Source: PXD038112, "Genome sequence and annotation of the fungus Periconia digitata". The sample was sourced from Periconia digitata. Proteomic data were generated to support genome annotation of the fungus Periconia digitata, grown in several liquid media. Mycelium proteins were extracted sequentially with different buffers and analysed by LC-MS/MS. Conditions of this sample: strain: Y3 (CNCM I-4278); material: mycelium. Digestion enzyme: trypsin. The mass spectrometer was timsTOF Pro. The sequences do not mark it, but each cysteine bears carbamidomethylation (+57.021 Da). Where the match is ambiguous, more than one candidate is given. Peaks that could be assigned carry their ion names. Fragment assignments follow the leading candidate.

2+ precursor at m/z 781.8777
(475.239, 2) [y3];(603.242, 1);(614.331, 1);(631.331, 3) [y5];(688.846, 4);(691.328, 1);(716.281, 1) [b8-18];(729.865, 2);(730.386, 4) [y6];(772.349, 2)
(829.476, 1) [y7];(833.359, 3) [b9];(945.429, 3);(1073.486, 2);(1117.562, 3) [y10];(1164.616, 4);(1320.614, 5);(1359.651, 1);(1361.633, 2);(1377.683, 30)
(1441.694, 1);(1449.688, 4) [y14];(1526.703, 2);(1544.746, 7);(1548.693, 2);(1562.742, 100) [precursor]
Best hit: [Acetyl]-ASGSTSSNVVGVHYR, strong
Chemical formula: C65H103N21O24 | Theoretical neutral mass: 1561.7485 Da | Cleavages seen: 6 of 14 | Species: Periconia digitata | Precursor neutral mass: 1561.741 Da | Order taken from the database: S2-T5, S6-N8, G11-V12, H13-R15